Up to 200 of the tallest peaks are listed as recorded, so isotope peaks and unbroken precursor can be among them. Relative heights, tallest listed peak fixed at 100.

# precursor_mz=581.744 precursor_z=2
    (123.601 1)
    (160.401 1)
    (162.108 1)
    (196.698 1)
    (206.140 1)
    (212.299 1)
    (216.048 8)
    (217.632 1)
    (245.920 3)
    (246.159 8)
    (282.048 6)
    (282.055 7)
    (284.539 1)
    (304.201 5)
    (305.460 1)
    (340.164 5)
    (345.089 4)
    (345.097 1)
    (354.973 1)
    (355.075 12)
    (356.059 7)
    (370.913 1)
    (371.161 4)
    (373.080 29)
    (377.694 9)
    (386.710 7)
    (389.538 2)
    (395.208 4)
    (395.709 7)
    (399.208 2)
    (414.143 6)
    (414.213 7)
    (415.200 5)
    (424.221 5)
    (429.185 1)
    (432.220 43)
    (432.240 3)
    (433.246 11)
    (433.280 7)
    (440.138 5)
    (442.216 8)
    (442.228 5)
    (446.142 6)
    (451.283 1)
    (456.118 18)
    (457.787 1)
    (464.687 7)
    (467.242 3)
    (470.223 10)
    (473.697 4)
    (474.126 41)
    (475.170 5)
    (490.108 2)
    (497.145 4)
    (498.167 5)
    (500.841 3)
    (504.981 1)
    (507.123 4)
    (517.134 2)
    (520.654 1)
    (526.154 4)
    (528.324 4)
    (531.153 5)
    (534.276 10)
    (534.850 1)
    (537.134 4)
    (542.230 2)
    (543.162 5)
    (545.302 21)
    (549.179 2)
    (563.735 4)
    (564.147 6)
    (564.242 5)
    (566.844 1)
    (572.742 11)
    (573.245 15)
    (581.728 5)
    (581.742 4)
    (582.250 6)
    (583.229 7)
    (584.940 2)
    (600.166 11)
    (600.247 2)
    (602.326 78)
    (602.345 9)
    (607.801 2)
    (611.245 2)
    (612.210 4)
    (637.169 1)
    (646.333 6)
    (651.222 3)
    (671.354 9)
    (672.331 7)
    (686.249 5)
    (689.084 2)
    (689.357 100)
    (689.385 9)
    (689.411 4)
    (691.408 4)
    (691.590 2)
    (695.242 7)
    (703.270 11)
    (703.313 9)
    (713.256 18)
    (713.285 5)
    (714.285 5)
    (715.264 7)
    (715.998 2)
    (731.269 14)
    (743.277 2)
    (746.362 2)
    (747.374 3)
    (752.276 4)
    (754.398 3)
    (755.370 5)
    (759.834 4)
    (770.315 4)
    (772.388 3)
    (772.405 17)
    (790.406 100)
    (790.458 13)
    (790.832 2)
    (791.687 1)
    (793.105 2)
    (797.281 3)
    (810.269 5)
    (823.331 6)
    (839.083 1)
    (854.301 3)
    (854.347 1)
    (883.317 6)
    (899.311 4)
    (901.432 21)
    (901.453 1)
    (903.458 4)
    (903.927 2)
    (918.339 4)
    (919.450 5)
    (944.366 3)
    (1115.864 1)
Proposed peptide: Y(ph)ETSGIGEAR
Probability: 99%
Molecular formula: C45H72N13O21P
Calculated monoisotopic mass: 1161.4703 Da
Intensity explained: 55%
Cleavages seen: 7 of 9
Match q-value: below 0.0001
Species: Homo sapiens
Neutral mass: 1161.473 Da
Order taken from the database: G7-E8, A9-R10
Labelled peaks:
246.159 → y2
373.080 → b2
395.709 → y8^2
414.213 → y4-18
432.220 → y4
456.118 → b3-18
474.126 → b3
545.302 → y5
572.742 → precursor-18^2
573.245 → precursor-18^2 iso1
581.742 → precursor^2
600.166 → b5-18
602.326 → y6
671.354 → y7-18
672.331 → y7-17
689.357 → y7
703.270 → a6
713.256 → b6-18
731.269 → b6
772.388 → y8-18
790.406 → y8
899.311 → b8-18
901.432 → y9-18
919.450 → y9

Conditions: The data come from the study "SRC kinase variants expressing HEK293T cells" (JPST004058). Sample from Homo sapiens. Experimental condition: strain: HEK293T; material: cell lysate; extract: TiO2 phosphopeptide enrichment. Digest: trypsin.